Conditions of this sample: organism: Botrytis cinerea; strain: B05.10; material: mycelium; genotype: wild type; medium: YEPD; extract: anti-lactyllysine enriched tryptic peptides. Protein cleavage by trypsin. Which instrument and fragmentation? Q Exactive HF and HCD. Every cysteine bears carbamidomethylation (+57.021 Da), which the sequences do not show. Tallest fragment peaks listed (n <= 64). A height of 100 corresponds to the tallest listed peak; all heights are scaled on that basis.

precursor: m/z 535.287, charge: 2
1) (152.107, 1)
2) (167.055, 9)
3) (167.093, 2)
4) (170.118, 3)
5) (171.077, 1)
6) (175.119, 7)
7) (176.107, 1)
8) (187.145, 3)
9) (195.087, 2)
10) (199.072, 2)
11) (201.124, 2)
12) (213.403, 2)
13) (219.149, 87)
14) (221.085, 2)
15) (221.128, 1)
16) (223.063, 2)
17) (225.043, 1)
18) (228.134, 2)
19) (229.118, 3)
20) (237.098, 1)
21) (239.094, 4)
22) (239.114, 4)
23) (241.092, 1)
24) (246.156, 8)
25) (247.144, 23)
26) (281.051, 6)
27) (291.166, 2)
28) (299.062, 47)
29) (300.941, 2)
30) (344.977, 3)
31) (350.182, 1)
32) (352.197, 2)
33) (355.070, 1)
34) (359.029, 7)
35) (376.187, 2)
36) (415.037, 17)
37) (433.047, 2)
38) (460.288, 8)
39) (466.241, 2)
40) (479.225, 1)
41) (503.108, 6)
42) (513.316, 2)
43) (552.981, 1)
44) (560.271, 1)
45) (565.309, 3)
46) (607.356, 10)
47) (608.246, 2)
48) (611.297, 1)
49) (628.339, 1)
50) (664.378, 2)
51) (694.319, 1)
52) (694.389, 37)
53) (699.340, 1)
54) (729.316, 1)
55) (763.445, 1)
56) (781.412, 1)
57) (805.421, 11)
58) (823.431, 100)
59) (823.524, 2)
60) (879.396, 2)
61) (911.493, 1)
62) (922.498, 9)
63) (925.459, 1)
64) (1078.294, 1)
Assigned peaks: 175.119 = y1; 246.156 = y2; 460.288 = y3; 607.356 = y4; 694.389 = y5; 823.431 = y6; 922.498 = y7; 247.144 = b2; 376.187 = b3; 805.421 = y6-H2O; 219.149 = a2; 201.124 = internal VE-CO; 229.118 = internal VE
Best candidate: FVESFK(+86.04)AR
How sure: high, 90%
Mods: hydroxyisobutyrylation on K6
Elemental formula: C50H76N12O14
Theoretical neutral mass: 1068.5604 Da
Backbone bonds with an ion: 7 of 7
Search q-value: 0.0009
Precursor neutral mass: 1068.559 Da
Order not shown by the fragments: none